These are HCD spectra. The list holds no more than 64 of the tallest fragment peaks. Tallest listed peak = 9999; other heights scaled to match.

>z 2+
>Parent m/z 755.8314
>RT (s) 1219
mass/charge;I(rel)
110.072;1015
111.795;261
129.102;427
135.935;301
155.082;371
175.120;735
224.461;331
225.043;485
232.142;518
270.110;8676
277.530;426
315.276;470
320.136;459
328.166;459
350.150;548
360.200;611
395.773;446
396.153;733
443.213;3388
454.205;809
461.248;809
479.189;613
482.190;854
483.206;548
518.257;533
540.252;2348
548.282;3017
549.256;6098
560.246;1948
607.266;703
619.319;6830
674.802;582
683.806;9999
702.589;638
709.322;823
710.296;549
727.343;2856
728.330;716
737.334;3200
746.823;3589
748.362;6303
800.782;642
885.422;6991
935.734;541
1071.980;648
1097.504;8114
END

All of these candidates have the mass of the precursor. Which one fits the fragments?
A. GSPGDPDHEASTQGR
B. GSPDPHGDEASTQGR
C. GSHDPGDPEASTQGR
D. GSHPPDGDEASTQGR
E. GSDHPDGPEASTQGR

Best fit: A
The b and y ions that match come to 13 for A, 9 for B, 9 for C, 9 for D and 9 for E.

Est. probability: 99%
Fragment matches:
y1	175.120
y2	232.142
y3	360.200
y4	461.248
y5	548.282
y6	619.319
y7	748.362
y8	885.422
y8^2	443.213
y10	1097.504
y10^2	549.256
y13^2	683.806
b10^2	482.190
y10-H2O^2	540.252
y13-H2O^2	674.802
b5-H2O	396.153
precursor-H2O^2	746.823
int. PG	155.082
int. PGD	270.110
int. PDH	350.150
int. PDHE	479.189
imm(H)	110.072